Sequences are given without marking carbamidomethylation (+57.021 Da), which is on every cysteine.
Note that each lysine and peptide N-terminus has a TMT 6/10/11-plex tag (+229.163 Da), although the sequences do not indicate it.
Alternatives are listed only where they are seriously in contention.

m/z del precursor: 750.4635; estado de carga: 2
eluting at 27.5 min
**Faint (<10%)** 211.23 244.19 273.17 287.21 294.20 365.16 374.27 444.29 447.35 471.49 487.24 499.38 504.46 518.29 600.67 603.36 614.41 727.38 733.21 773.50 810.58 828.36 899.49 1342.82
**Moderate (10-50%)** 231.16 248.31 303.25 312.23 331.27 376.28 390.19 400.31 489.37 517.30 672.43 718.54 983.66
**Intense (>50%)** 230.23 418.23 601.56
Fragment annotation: 376.28 is y1, 504.46 is y2, 601.56 is y3, 672.43 is y4, 773.50 is y5, 983.66 is y7, 331.27 is b1, 418.23 is b2, 517.30 is b3, 614.41 is b4, 727.38 is b5, 899.49 is b7, 487.24 is y2-NH3, 400.31 is b2-H2O, 499.38 is b3-H2O, 810.58 is b6-H2O, 303.25 is a1, 390.19 is a2, 489.37 is a3, 518.29 is b3 13C
Proposed sequence: TSVPLTAPQK 99%
Modified residues: only the fixed ones; Explained intensity: 64%; Taxon: Mus musculus; Residues whose order the peaks leave open: none

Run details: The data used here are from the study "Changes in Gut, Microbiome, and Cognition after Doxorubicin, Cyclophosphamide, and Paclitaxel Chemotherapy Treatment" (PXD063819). Organism(s): Mus musculus. Protein digestion was performed with trypsin. Acquisition instrument: Orbitrap Eclipse. Fragment m/z values are accurate only to about 0.5.